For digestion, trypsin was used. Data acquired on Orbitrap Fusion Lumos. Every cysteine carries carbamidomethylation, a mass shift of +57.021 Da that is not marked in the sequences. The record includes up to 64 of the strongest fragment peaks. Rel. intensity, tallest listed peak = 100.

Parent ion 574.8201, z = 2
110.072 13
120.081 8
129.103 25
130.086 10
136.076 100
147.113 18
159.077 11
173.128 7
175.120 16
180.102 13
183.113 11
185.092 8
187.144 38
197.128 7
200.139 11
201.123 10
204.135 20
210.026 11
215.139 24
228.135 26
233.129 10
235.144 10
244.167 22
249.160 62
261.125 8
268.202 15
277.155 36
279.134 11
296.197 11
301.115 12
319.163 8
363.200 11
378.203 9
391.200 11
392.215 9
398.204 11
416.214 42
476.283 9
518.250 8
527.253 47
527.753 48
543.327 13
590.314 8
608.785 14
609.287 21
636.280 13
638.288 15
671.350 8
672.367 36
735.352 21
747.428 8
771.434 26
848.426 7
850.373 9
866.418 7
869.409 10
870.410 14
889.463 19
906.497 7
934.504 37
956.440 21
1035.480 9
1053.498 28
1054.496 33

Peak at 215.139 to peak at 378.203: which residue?
It works out to 163.064, which fits tyrosine (Y) (residue mass 163.063).

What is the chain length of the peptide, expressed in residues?
Residue count: 10.

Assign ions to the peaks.
imm. Y (136.076), a2 (187.144), y8 (934.504), y6 (672.367), y7 (771.434), b2 (215.139), y1 (175.120), y5 (543.327), b3 (378.203), b2-H2O (197.128)

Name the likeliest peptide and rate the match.
1. TLYVETAPVR (near certain)

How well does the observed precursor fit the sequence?
Since the calculated m/z is 574.8191, the error works out to +1.7 ppm.

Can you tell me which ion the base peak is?
m/z 136.076 is identified as imm. Y, representing the immonium ion of tyrosine.